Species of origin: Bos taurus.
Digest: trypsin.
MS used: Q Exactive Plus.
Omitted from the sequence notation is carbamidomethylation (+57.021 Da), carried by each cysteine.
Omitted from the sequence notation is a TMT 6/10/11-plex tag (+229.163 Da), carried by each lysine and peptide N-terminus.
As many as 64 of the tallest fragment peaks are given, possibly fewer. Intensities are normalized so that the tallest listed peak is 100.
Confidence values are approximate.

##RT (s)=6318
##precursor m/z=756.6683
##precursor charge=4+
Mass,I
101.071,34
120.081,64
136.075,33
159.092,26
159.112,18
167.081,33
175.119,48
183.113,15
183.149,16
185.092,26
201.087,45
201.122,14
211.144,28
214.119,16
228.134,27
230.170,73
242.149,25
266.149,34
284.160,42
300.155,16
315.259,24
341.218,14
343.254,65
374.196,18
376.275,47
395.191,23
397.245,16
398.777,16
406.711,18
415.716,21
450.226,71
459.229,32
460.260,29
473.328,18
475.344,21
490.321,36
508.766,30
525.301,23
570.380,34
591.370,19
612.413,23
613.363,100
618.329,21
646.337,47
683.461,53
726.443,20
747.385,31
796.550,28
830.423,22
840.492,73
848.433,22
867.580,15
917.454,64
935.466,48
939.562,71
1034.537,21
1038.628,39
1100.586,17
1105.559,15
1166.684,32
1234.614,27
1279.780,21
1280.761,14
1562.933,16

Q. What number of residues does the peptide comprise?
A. It contains 25 residues.

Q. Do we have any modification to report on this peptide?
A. No reportable modification.

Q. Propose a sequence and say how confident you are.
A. {"ETWTTSVAEVQPSVLQVVNLPLVER": "99%"}

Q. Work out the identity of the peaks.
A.
- 613.363: y5
- 840.492: y7
- 230.170: cleaved tag
- 939.562: y8
- 917.454: b6-H2O
- 175.119: y1
- 935.466: b6
- 646.337: b3
- 284.160: int. PSV
- 1038.628: y9
- 266.149: int. PSV-H2O
- 101.071: imm(Q)
- 1166.684: y10
- 747.385: b4
- 460.260: b2
- 1234.614: b9
- 159.092: imm(W)
- 525.301: int. PSVLQ
- 848.433: b5
- 830.423: b5-H2O
- 1279.780: y11
- 1034.537: b7
- 726.443: y6
- 1562.933: y14
- 397.245: int. PSVL
- 300.155: int. VAE
- 1105.559: b8
- 341.218: int. VLQ